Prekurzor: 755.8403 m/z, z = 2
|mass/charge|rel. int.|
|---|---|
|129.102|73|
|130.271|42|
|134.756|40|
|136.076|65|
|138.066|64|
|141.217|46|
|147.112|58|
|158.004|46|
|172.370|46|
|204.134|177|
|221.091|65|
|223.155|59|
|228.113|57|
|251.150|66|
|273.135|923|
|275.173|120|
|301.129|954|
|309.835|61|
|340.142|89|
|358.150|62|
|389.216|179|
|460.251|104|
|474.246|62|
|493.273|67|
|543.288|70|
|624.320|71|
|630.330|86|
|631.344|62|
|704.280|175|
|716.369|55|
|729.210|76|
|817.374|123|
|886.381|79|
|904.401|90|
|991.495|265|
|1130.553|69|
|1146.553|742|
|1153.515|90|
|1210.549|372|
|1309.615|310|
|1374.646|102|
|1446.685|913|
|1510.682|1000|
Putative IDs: {"HYGAGW[Dioxidation]LSM[Oxidation]ANAGK": "85%"}
Modified residues: dioxidation on W6 and oxidation on M9; Chemical formula: C65H95N19O21S; Explained intensity: 72%; Bond coverage: 10 of 13; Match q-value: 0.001; Precursor neutral mass: 1509.666 Da
Explained peaks:
- y1-H2O, 129.102
- immonium Y, 136.076
- y1, 147.112
- y2, 204.134
- internal YG, 221.091
- a2, 273.135
- y3, 275.173
- b2, 301.129
- b3-H2O, 340.142
- b3, 358.150
- y4, 389.216
- y5, 460.251
- y6-CH4SO, 543.288
- b6, 704.280
- b7, 817.374
- b8-H2O, 886.381
- b8, 904.401
- y12-CH4SO, 1146.553
- y11, 1153.515
- y12, 1210.549
- y13-CH4SO, 1309.615
- precursor, 1510.682

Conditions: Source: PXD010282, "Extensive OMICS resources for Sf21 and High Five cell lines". Species in the dataset: Spodoptera frugiperda and Trichoplusia ni. Experimental condition: strain: High Five; material: cells; extract: tryptic peptides, high pH reversed-phase prefractionated; method: MaxQuant Andromeda peak list, HCD FTMS. Digested with trypsin. Processing: isotope clusters collapsed and converted to charge 1; other peaks left as measured.